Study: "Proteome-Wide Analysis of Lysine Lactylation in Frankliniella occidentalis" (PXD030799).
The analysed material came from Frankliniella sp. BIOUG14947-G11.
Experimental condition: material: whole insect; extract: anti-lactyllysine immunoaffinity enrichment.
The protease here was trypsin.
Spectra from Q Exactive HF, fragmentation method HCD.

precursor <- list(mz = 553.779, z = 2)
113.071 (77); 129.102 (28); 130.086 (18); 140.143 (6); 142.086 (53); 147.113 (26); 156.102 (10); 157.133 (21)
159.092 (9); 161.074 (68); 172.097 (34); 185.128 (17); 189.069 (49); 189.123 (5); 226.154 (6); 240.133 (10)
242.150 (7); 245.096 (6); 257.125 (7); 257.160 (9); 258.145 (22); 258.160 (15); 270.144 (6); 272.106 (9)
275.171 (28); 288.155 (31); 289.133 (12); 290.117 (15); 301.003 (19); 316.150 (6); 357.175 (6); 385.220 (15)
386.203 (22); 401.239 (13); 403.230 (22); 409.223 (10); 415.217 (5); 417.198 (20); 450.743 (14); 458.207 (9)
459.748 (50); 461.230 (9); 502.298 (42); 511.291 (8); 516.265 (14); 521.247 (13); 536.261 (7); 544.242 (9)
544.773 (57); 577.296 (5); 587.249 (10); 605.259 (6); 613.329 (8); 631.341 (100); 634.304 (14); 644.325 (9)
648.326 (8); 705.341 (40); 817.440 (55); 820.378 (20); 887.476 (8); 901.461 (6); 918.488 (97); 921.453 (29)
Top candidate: GMTK(+58.01)EVQQK
Confidence: likely
Measured neutral mass: 1105.543 Da
What each peak is: 631.34 y5, 918.49 y7, 161.07 a2, 544.77 precursor-H2O^2, 817.44 y6, 459.75 y7^2, 189.07 b2, 502.30 y4, 288.16 internal TK(+58.01), 129.10 y1-H2O, 275.17 y2, 147.11 y1, 403.23 y3, 386.20 y3-NH3, 258.15 y2-NH3, 417.20 internal TK(+58.01)E, 130.09 y1-NH3, 385.22 y3-H2O, 290.12 b3, 450.74 y7-H2O^2, 516.27 y8-H2O^2, 587.25 b5-H2O, 409.22 y6^2, 257.16 y2-H2O, 458.21 b4-H2O, 272.11 b3-H2O, 613.33 y5-H2O, 257.13 internal QQ, 316.15 internal K(+58.01)E, 270.14 internal TK(+58.01)-H2O, 357.18 internal EVQ, 605.26 b5, 901.46 y7-NH3, 415.22 internal K(+58.01)EV